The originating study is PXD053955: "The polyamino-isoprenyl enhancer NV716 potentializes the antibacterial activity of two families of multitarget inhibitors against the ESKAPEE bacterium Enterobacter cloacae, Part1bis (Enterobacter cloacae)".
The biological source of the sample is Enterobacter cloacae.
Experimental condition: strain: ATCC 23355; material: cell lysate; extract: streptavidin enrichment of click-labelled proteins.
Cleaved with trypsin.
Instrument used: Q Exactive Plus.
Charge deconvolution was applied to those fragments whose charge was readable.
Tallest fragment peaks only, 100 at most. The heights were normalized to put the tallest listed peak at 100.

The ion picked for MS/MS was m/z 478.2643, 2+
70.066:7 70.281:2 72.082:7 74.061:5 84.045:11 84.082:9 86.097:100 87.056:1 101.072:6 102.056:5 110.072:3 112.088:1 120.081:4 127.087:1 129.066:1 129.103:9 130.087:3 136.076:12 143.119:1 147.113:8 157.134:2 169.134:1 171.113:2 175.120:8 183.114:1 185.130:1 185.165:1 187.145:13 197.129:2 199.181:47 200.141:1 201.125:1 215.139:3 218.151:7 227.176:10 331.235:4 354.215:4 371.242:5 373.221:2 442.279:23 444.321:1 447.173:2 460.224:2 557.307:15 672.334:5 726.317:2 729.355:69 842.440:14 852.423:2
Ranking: {"LLGDDAPVR": "99%"}
Precursor error: +0.6 ppm
Matched intensity: 72%
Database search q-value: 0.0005
Observed mass: 954.514 Da
Order taken from the database: P7-V8
Fragment ions:
  86.097 imm. L/I
  729.355 y7
  199.181 a2
  442.279 y4
  557.307 y5
  842.440 y8
  227.176 b2
  175.120 y1
  70.066 imm. P
  72.082 imm. V
  371.242 y3
  672.334 y6
  354.215 y3-NH3
  171.113 int. LG
  197.129 int. PV
  143.119 int. LG-CO
  112.088 imm. R-NH3
  169.134 int. PV-CO